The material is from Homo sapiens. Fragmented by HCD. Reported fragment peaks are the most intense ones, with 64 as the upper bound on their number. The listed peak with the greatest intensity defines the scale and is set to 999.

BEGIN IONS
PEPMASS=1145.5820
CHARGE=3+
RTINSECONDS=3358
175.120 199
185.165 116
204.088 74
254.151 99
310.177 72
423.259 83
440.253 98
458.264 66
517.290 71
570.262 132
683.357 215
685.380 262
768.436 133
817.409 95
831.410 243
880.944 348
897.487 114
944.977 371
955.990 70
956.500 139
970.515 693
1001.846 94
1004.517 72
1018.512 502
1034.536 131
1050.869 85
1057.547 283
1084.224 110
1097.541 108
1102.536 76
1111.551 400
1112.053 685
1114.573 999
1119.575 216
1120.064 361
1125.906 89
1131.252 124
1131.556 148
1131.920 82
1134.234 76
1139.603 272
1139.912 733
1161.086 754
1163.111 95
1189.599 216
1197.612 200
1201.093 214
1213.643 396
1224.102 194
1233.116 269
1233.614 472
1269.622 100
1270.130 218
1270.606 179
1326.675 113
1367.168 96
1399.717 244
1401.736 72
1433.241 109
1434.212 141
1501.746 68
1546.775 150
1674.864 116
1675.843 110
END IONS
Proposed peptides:
* SPTFHLTLHYPTEHVQFWVGSPSTPAGWVR (confidence 0.99)
PTMs: none | Elemental formula: C162H228N42O42 | Precursor error: +7.1 ppm | Cleavages seen: 19 of 29 | Precursor neutral mass: 3433.724 Da | Residues the ladder does not order: S1-P2, T3-F4, T7-L8, P11-E13, P22-T24, P25-A26, G27-V29
Fragment assignments: {"y1": 175.12, "y4": 517.29, "b5": 570.26, "b6": 683.36, "y6": 685.38, "b14++": 831.41, "b15++": 880.94, "b8": 897.49, "b16++": 944.98, "y17++": 955.99, "y17++ 13C": 956.50, "y9": 970.52, "b17++": 1018.51, "b9": 1034.54, "y10": 1057.55, "y28+++": 1084.22, "y11-NH3": 1097.54, "b18-H2O++": 1102.54, "b18++": 1111.55, "b18++ 13C": 1112.05, "y11": 1114.57, "y20++": 1119.58, "precursor-NH3+++": 1139.91, "b19++": 1161.09, "b20++": 1189.60, "b10": 1197.61, "y21++": 1201.09, "y12": 1213.64, "b21-H2O++": 1224.10, "b21++": 1233.12, "b21++ 13C": 1233.61, "y22++": 1269.62, "y22++ 13C": 1270.13, "b24-NH3++": 1367.17, "y13": 1399.72, "y25++": 1433.24, "y26++": 1501.75, "y14": 1546.78, "y15": 1674.86}